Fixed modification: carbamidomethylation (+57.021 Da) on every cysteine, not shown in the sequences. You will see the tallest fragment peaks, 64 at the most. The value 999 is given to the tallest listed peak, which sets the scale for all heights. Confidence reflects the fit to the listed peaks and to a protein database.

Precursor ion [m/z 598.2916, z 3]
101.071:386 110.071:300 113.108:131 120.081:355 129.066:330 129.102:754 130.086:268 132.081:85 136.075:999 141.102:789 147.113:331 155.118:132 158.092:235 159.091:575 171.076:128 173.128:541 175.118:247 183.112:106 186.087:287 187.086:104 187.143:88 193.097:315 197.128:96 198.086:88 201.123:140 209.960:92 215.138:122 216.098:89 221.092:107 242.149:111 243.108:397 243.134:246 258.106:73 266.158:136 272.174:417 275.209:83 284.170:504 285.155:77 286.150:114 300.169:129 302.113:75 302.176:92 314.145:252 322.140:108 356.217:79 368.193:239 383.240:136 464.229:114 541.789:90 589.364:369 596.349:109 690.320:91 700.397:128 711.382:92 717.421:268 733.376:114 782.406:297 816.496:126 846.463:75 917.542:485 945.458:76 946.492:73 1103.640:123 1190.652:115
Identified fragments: 147.113: y1 | 284.170: y2 | 383.240: y3 | 596.349: y5 | 711.382: y6 | 782.406: y7 | 129.066: b2 | 243.108: b3 | 314.145: b4 | 129.102: y1-H2O | 130.086: y1-NH3 | 266.158: y2-H2O | 464.229: y8-H2O 2+ | 101.071: a2 | 286.150: a4 | 285.155: internal NAV | 322.140: internal GYT | 110.071: immonium H | 136.075: immonium Y
Top hit: GANAVGYTNYADNVVHK
Chance of being right: 0.99
Modified residues: none; Chemical formula: C78H117N23O26; Theoretical neutral mass: 1791.8540 Da; Precursor error: -0.6 ppm; From protein: pyruvate carboxylase (PYC2, B7GA98); Residues: 732-748; Precursor neutral mass: 1791.853 Da

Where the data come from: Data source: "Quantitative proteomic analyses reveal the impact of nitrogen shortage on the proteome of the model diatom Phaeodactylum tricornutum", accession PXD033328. Taxon: Phaeodactylum tricornutum. Sample conditions: strain: Pt1 CCMP2561; material: cells; time: 7 days. Digestion enzyme: trypsin. The instrument in this experiment was Q Exactive HF; ions were fragmented by HCD.